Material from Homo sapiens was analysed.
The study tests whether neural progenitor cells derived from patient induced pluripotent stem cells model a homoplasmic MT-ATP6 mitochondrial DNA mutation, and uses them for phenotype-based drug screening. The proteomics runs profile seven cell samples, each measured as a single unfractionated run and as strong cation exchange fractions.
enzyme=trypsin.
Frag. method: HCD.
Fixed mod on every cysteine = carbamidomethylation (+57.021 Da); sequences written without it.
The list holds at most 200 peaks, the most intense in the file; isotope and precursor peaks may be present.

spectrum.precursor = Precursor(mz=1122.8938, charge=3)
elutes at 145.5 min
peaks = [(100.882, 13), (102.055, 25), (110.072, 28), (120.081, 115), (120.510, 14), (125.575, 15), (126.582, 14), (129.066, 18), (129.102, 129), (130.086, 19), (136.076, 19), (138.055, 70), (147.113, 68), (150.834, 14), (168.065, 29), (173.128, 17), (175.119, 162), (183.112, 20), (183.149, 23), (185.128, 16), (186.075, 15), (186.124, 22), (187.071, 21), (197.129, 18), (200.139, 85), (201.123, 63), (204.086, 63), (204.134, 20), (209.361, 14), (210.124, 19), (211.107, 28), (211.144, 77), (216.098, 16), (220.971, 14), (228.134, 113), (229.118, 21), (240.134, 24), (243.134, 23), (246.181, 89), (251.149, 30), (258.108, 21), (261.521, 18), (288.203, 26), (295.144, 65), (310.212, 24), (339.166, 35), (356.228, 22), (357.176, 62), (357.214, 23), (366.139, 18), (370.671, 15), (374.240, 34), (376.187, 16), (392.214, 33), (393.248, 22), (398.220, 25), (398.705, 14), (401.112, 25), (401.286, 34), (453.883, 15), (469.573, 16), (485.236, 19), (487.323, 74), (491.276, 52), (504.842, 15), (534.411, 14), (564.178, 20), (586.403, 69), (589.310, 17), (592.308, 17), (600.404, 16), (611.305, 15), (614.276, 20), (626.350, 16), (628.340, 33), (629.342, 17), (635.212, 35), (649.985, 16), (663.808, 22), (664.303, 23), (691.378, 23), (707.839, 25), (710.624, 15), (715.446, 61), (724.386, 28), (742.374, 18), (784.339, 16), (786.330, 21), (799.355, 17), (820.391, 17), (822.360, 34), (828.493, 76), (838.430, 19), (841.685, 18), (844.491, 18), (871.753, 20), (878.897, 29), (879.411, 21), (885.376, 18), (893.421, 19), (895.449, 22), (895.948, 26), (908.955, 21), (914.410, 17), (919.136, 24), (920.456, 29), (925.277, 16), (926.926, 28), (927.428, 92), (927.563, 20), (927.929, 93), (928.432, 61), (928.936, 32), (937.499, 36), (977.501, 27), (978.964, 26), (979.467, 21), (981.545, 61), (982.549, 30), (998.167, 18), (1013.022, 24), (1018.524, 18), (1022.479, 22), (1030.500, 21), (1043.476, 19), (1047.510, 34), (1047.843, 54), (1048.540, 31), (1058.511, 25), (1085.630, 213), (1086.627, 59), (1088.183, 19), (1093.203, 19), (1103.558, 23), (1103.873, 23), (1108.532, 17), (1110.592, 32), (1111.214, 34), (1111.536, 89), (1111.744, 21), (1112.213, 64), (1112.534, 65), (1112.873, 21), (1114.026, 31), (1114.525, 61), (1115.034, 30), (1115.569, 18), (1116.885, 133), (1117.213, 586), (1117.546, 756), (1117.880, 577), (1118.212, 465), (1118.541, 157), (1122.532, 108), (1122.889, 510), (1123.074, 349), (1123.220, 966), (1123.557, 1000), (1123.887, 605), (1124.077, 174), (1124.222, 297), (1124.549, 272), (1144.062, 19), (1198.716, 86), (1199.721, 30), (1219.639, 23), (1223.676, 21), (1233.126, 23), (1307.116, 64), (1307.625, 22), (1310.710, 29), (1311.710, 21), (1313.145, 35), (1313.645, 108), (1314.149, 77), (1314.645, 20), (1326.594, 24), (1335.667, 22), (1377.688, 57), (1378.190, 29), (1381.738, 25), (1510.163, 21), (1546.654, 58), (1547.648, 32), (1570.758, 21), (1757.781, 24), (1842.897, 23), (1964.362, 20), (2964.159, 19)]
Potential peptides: {"QVEQEKCEIQAALEEAEASLEHEEGKILR": "50%", "QVEQEKCELQAALEEAEASLEHEEGKILR": "50%"}
These differ only by I and L, which have the same mass.
Neutral mass: 3365.660 Da
Fragment ions for the first candidate:
- 102.055: imm E
- 110.072: imm H
- 175.119: y1
- 200.139: a2
- 210.124: b2-H2O
- 211.107: b2-NH3
- 228.134: b2
- 288.203: y2
- 339.166: b3-H2O
- 357.176: b3
- 401.286: y3
- 485.236: b4
- 491.276: y8^2+
- 586.403: y5
- 614.276: b5
- 663.808: b11-NH3^2+
- 691.378: y12^2+
- 707.839: b12^2+
- 715.446: y6
- 742.374: b6
- 820.391: b14-NH3^2+
- 844.491: y7
- 885.376: b7-NH3
- 893.421: b15^2+
- 920.456: y16^2+
- 981.545: y8
- 982.549: y8 isotope
- 1103.558: y20-NH3^2+
- 1110.592: y9
- 1116.885: prec-H2O^3+
- 1117.213: prec-NH3^3+
- 1117.546: prec-NH3^3+ isotope
- 1117.880: prec-NH3^3+ 2nd isotope
- 1118.212: prec-NH3^3+ 3rd isotope
- 1122.889: prec^3+
- 1123.220: prec^3+ isotope
- 1123.557: prec^3+ 2nd isotope
- 1123.887: prec^3+ 3rd isotope
- 1223.676: y10
- 1233.126: y22^2+
- 1310.710: y11
- 1311.710: y11 isotope
- 1313.145: y23^2+
- 1326.594: b23^2+
- 1381.738: y12